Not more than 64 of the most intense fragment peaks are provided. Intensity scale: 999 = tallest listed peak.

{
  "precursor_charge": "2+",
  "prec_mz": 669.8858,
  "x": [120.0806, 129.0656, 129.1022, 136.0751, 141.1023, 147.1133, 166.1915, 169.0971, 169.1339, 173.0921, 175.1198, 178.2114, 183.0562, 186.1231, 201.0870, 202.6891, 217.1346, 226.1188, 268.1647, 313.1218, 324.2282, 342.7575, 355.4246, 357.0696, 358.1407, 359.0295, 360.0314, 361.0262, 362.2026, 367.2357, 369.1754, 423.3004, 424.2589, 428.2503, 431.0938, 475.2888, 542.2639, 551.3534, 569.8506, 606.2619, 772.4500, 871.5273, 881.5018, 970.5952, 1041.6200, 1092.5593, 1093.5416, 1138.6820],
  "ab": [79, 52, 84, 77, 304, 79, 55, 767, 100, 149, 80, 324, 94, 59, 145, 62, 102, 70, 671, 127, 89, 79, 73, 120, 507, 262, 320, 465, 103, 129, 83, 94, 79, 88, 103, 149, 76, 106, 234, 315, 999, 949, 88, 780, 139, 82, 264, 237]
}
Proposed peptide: AEPAVVTPVLNTK
Match confidence: high
Modified residues: none; Theoretical neutral mass: 1337.7555 Da; Intensity explained: 49%; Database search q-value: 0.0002; Taxon: Trichoplusia ni; Order taken from the database: A1-E2, T7-V9, N11-T12
Ions assigned: 147.1133 y1, 362.2026 y3, 475.2888 y4, 772.4500 y7, 871.5273 y8, 970.5952 y9, 1041.6200 y10, 1138.6820 y11, 569.8506 y11(2+), 201.0870 b2, 369.1754 b4, 129.1022 y1-H2O, 173.0921 a2, 268.1647 internal-PAV, 367.2357 internal-PAVV, 424.2589 internal-PVLN, 428.2503 internal-VLNT

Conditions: Species listed for the study: Spodoptera frugiperda and Trichoplusia ni. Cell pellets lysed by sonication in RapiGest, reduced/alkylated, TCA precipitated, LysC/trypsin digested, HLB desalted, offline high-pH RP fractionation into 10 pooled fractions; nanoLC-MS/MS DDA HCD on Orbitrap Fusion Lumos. The sample: strain: High Five; material: cells; extract: tryptic peptides, high pH reversed-phase prefractionated; method: MaxQuant Andromeda peak list, HCD FTMS. Enzyme: trypsin. The peak lists were processed by MaxQuant, which moves fragments of known charge to their 1+ m/z.